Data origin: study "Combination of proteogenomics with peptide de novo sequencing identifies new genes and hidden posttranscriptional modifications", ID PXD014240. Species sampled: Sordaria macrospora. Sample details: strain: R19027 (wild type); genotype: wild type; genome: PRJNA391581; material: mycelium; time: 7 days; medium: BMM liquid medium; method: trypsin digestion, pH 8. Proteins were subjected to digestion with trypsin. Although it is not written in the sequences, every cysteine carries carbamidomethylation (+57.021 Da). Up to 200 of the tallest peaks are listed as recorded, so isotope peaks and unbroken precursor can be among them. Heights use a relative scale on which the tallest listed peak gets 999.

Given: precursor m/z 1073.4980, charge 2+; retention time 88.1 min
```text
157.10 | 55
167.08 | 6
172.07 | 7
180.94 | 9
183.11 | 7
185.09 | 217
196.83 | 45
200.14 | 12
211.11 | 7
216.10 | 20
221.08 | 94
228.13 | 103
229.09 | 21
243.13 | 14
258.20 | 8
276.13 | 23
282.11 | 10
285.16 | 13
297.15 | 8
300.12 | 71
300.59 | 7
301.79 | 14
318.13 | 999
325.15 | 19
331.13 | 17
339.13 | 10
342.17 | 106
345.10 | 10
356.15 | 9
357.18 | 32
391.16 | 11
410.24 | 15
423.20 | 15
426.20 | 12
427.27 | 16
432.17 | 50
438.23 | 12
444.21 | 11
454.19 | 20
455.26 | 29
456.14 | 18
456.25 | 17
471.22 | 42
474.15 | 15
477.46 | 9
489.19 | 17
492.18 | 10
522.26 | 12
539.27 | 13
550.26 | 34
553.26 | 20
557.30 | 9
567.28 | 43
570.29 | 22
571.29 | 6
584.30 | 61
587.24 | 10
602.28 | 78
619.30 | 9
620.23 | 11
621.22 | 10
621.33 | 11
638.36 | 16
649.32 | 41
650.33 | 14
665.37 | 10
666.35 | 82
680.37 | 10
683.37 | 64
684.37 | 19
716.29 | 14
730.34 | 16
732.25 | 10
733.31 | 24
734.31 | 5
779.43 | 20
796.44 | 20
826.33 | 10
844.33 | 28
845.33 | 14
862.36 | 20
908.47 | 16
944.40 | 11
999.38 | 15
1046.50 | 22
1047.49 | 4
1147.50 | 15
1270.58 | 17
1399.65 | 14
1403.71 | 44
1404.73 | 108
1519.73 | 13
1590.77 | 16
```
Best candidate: LNNLEVLEDNDFQLGNPSD
Confidence in the match: firm
Precursor mass error: -2.2 ppm; Intensity explained: 72%; Bonds covered: 11 of 18; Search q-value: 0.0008; Organism: Sordaria macrospora; Cleavage: one end was not made by the enzyme; Stretches of unproven order: L1-N2, L7-F12, S18-D19
Fragment matches: 318.13 y3; 185.09 internal-PS; 342.17 b3; 228.13 b2; 221.08 y2; 666.35 b6-NH3; 602.28 y6; 300.12 y3-H2O; 683.37 b6; 584.30 b5; 157.10 internal-PS-CO; 432.17 y4; 567.28 b5-NH3; 471.22 internal-NNLE; 357.18 internal-NLE; 455.26 b4; 276.13 internal-FQ; 229.09 internal-NN; 779.43 b7-NH3; 325.15 b3-NH3; 684.37 b6 M+1; 489.19 y5; 730.34 y7; 427.27 a4; 908.47 b8-NH3; 474.15 internal-EDND; 243.13 internal-LE; 1399.65 b12-NH3; 285.16 internal-LGN; 438.23 b4-NH3; 200.14 a2; 391.16 internal-DFQ; 492.18 internal-DNDF; 345.10 internal-DND; 665.37 b6-H2O; 172.07 internal-GN; 211.11 b2-NH3; 167.08 internal-PS-H2O